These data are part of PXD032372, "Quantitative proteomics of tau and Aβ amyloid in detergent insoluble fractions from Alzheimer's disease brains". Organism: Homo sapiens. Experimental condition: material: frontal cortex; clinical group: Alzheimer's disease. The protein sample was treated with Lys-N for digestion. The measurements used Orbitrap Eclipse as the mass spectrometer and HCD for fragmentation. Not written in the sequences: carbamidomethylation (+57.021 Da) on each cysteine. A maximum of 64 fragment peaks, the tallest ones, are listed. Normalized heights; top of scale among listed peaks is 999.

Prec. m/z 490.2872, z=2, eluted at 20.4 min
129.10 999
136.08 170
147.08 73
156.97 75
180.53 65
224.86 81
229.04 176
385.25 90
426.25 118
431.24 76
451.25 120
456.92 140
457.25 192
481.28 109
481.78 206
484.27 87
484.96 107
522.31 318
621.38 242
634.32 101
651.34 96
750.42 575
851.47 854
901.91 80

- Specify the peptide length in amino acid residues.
  Residue count: 8.

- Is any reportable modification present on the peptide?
  No, none to report.

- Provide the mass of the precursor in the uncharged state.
  Take the m/z, subtract 1.00728, multiply what remains by 2, and you get 978.560 Da.

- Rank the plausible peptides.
  * KTEVHIRP (very high)

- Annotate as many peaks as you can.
  385.25 (y3); 522.31 (y4); 621.38 (y5); 750.42 (y6); 851.47 (y7); 481.28 (parent-H2O++); 481.78 (parent-NH3++)

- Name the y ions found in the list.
  y3, y4, y5, y6 and y7.

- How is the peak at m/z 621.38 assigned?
  m/z 621.38 is labelled y5, which refers to the last 5 residues (VHIRP), charge 1+.